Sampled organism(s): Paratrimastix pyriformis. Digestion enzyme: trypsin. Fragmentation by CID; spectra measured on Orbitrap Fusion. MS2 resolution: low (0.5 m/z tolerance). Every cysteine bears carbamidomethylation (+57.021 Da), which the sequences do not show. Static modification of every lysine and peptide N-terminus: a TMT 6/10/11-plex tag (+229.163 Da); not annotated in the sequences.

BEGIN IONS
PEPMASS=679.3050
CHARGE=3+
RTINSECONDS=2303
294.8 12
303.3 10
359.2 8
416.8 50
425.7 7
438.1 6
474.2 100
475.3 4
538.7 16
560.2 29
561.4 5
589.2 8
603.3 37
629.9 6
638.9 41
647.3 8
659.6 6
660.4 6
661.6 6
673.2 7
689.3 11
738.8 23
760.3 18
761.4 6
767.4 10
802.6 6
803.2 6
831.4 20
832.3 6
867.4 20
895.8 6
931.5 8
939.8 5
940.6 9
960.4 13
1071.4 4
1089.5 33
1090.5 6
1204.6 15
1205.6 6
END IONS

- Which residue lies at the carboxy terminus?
  Arginine (R)

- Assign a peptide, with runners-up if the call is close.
  1. SRDEDDEEAAEGAEGAR: 99%

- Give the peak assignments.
  - b(3)^2, 294.8
- y(3), 303.3
- b(4)^2, 359.2
- b(6)^2, 474.2
- b(7)^2, 538.7
- y(6), 560.2
- b(8)^2 or y(12)^2, 603.3
- b(9)-H2O^2, 629.9
- b(9)^2, 638.9
- y(7), 689.3
- b(11)^2, 738.8
- y(8), 760.3
- y(8) iso1, 761.4
- b(12)^2, 767.4
- b(13)^2, 803.2
- y(9), 831.4
- b(14)^2, 867.4
- b(15)^2, 895.8
- b(16)^2, 931.5
- y(10), 960.4
- y(11)-H2O, 1071.4
- y(11), 1089.5
- y(11) iso1, 1090.5
- y(12), 1204.6

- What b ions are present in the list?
  b3, b4, b6, b7, b9, b11, b12, b13, b14, b15 and b16.

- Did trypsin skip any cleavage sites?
  Yes; the enzyme missed 1, after R2.